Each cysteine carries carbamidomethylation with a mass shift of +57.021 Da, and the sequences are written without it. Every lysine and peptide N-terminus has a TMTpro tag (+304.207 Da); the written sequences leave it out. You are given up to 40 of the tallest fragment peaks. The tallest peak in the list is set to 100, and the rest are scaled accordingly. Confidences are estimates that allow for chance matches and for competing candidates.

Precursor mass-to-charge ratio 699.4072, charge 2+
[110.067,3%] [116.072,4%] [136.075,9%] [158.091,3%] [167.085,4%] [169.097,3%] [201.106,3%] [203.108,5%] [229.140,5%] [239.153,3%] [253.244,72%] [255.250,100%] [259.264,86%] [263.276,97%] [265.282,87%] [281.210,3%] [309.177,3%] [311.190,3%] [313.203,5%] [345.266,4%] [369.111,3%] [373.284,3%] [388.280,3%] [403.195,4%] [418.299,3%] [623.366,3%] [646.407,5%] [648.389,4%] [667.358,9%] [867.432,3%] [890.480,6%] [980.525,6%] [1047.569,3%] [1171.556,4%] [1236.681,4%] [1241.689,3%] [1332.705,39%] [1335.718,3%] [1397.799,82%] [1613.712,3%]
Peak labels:
* 623.366 = y3 +DGK
* 867.432 = y5 +DE
* 980.525 = y6 +L
* 418.299 = b1 +L
* 646.407 = b3 +LD
* 890.480 = b5 +ED
Proposed peptide: LLDEDGK
ID confidence: 0.90
Precursor mass error: -4.3 ppm
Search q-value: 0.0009
Order taken from the database: G6-K7

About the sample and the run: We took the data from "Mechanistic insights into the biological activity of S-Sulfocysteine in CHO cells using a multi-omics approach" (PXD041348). The sample is from Cricetulus griseus. Sample conditions: run type: fraction series; strain: CHO-K1 GS; material: cells; extract: tryptic peptides, high pH reversed-phase fraction; fraction: fraction 1. For digestion, trypsin was used. Spectra from timsTOF Pro.